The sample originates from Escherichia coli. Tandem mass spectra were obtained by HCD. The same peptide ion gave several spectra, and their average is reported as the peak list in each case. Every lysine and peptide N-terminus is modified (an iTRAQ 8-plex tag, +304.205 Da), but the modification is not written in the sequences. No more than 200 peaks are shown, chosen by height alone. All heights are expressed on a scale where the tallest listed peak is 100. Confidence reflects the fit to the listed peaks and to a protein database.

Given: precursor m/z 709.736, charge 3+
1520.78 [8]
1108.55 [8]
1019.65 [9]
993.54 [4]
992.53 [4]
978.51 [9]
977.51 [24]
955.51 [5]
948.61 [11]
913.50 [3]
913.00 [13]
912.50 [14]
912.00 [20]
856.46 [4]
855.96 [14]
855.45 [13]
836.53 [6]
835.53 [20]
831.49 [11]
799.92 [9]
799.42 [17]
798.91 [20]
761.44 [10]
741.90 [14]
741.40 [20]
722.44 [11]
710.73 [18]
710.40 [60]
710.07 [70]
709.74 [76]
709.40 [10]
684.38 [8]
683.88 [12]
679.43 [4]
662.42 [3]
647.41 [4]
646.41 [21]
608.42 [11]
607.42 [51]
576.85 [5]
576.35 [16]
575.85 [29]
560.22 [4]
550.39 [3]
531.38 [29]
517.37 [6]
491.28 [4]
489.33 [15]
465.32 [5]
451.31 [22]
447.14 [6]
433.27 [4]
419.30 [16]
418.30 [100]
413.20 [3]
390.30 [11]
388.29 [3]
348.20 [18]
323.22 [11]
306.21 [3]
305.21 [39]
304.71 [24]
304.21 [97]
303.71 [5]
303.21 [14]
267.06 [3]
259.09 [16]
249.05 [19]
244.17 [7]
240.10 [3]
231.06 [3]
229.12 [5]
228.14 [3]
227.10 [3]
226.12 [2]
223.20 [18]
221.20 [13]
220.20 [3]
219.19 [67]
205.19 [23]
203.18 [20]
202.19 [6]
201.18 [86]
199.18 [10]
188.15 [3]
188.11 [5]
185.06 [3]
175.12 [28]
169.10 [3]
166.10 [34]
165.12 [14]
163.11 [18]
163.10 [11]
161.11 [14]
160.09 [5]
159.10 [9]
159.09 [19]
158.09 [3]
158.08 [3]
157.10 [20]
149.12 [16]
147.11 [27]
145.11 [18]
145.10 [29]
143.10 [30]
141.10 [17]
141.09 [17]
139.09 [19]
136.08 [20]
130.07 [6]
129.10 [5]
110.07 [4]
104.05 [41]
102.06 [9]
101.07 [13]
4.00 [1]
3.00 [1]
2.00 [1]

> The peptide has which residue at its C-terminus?
Arginine [R].

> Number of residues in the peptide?
13 residues in total.

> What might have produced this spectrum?
  LLN[+0.9840]DTDMAIIDKR, probability 0.99

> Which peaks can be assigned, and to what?
* 104.05 = Imm-M
* 158.09 = y1-NH3
* 175.12 = y1
* 304.21 = y2++
* 304.71 = y2++ M+1
* 305.21 = intact tag
* 306.21 = intact tag M+1
* 390.30 = a1
* 418.30 = b1
* 419.30 = b1 M+1
* 447.14 = internal N[+0.9840]DTD
* 531.38 = b2
* 575.85 = y7++
* 576.35 = y7++ M+1
* 576.85 = y7++ M+2
* 607.42 = y2
* 608.42 = y2 M+1
* 646.41 = b3
* 647.41 = b3 M+1
* 683.88 = y9++
* 684.38 = y9++ M+1
* 709.74 = p+++
* 710.07 = p+++ M+1
* 710.40 = p+++ M+2
* 710.73 = p+++ M+3
* 722.44 = y3
* 741.40 = y10++
* 741.90 = y10++ M+1
* 761.44 = b4
* 798.91 = y11++
* 799.42 = y11++ M+1
* 799.92 = y11++ M+2
* 835.53 = y4
* 836.53 = y4 M+1
* 855.45 = y12++
* 855.96 = y12++ M+1
* 856.46 = y12++ M+2
* 948.61 = y5
* 977.51 = b6
* 978.51 = b6 M+1
* 1019.65 = y6
* 1108.55 = b7
* 1520.78 = b11

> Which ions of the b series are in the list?
b1, b2, b3, b4, b6, b7 and b11.